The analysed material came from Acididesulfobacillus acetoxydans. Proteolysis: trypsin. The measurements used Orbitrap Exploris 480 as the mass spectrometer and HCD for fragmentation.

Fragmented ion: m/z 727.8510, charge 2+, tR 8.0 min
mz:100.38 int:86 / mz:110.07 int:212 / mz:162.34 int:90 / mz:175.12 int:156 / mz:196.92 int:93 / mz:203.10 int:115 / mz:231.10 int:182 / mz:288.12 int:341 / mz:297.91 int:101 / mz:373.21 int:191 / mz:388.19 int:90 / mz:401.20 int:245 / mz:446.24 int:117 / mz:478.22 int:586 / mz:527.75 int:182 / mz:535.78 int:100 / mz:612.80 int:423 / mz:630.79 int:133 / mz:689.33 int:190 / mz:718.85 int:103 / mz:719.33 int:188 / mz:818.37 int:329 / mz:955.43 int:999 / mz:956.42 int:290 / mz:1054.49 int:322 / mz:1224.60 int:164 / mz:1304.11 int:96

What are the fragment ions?
175.12 is y(1), 446.24 is y(4), 689.33 is y(6), 818.37 is y(7), 955.43 is y(8), 478.22 is y(8)(2+), 1054.49 is y(9), 527.75 is y(9)(2+), 1224.60 is y(11), 612.80 is y(11)(2+), 231.10 is b(2), 288.12 is b(3), 401.20 is b(4), 203.10 is a(2), 373.21 is a(4), 718.85 is p-H2O(2+), 719.33 is p-NH3(2+), 110.07 is immonium H

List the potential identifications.
TEGLVHENEAAER
Confidence: 99%

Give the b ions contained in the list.
b2, b3 and b4.

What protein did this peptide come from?
Molybdopterin molybdenumtransferase (DEACI_2566, A0A8S0Y3B0), residues 59 to 71.

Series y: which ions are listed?
y1, y4, y6, y7, y8, y9 and y11.

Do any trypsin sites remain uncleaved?
Zero.